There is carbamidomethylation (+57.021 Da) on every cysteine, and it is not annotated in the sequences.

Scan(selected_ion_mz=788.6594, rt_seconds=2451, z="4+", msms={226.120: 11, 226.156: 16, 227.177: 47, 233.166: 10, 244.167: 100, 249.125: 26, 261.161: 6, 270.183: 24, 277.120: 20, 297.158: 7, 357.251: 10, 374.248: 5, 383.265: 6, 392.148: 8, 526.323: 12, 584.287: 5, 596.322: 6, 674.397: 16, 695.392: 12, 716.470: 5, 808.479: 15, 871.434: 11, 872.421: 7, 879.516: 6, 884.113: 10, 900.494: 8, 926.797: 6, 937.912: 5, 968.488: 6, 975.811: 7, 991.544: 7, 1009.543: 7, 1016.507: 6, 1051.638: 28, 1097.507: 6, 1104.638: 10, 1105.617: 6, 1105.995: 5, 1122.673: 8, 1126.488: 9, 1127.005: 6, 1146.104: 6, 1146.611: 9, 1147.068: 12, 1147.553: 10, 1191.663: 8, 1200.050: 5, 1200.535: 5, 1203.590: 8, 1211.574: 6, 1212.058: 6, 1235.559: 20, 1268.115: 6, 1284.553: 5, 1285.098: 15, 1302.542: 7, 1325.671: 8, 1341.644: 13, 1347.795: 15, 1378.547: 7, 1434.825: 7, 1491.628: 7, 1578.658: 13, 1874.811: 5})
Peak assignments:
ion	m/z
internal-PQ	226.120
y2-H2O	226.156
b2	227.177
internal-IF-CO	233.166
y2	244.167
internal-FE-CO	249.125
internal-IF	261.161
internal-FE	277.120
internal-PQA	297.158
y3	357.251
b3	374.248
internal-FED	392.148
y9^2	526.323
internal-PTHFL	596.322
y12^2	674.397
internal-PTHFLV	695.392
y6	716.470
y16^2	900.494
y24^3	926.797
y25^3	975.811
y18^2	1009.543
y9	1051.638
y10	1122.673
y20^2	1146.104
y20^2 iso1	1146.611
y12	1347.795
y13	1434.825
Proposed peptide: IIFEDDQCLAFHDISPQAPTHFLVIPK (probable, 90%)
Modified residues: only the fixed ones; Theoretical neutral mass: 3150.5848 Da; Precursor mass error: +7.5 ppm; Intensity explained: 57%; Backbone bonds with an ion: 12 of 26; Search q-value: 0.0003; Stretches of unproven order: E4-Q7, C8-L9, A10-F11, H12-I14, P16-Q17, P19-H21, F22-V24, P26-K27

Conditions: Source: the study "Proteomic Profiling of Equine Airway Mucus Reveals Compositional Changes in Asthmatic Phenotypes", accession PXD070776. Sample species: Equus caballus. The sample: material: airway mucus from bronchoalveolar lavage fluid; extract: Alcian Blue precipitated mucus pellet, FASP tryptic digest. Protease used: trypsin. Fragment spectra were generated by HCD and measured on Q Exactive HF.